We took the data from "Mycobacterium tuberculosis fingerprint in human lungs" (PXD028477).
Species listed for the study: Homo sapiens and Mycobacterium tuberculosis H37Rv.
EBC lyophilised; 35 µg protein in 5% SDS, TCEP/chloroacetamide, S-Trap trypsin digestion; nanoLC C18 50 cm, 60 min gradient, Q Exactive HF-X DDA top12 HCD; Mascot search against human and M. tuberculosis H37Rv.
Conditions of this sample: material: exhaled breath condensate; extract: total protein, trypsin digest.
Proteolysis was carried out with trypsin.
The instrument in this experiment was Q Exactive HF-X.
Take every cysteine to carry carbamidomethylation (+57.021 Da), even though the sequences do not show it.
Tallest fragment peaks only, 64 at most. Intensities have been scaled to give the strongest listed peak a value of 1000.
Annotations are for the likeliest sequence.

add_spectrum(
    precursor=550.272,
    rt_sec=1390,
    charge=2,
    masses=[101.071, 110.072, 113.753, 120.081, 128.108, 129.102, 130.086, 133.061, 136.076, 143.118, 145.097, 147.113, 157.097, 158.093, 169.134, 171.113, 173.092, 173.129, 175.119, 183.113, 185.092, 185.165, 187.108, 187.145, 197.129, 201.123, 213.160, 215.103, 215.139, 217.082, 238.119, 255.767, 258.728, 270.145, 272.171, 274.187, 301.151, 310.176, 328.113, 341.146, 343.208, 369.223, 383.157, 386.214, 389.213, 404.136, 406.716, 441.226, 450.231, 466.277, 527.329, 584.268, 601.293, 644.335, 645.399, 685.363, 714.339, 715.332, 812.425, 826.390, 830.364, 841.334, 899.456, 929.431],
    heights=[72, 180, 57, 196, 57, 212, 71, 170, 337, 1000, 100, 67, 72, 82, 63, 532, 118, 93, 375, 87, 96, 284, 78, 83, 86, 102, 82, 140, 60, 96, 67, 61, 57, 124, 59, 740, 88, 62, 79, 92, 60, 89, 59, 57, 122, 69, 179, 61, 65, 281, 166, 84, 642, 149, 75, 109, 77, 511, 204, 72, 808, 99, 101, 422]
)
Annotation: a2 143.118 | y1-NH3 158.093 | b2 171.113 | y1 175.119 | internal-IV-CO 185.165 | internal-VD-CO 187.108 | internal-IV 213.160 | internal-VD 215.103 | y2 274.187 | y5^2 301.151 | internal-PDD 328.113 | y3 389.213 | y5-NH3 584.268 | y5 601.293 | y6 715.332 | y7 830.364 | y8 929.431
Best candidate: GIVDNPDDVR
Probability correct: 0.99
PTMs: none | Calculated mass: 1098.5306 Da | Protein: RNA-binding protein KhpA (khpA, P9WFM7) | Species: Mycobacterium tuberculosis | Precursor neutral mass: 1098.529 Da | Order not shown by the fragments: G1-I2, P6-D7